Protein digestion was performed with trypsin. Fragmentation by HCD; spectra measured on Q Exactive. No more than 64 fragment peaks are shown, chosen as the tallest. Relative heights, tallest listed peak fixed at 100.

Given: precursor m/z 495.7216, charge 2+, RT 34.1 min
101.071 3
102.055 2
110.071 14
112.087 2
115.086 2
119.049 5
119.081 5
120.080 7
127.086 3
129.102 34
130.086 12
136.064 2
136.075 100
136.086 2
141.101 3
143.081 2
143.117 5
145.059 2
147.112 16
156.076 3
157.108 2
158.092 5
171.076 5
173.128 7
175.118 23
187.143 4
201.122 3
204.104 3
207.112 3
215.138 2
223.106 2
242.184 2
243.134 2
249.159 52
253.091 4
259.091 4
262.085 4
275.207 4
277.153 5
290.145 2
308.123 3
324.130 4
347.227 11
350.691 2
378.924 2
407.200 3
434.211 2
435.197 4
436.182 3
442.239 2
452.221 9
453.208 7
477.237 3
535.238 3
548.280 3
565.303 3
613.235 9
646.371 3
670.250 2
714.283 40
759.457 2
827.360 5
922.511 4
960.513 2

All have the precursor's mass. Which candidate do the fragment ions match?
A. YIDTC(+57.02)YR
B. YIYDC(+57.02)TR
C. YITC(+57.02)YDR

It's C: YITC(+57.02)YDR.

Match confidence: 99%
Fragment assignments: {"112.087": "immonium R-17", "136.075": "immonium Y", "157.108": "y1-18", "158.092": "y1-17", "175.118": "y1", "187.143": "internal IT-28", "215.138": "internal IT", "249.159": "a2", "262.085": "internal TC(+57.02)", "277.153": "b2", "290.145": "y2", "435.197": "y3-18", "436.182": "y3-17", "453.208": "y3", "613.235": "y4", "714.283": "y5", "827.360": "y6"}
Probably co-isolated: KADHIYIEEIKK (3+, m/z 496.28): y1 147.112, y2 275.207, b4 452.221, b5 565.303, y5 646.371, y6 759.457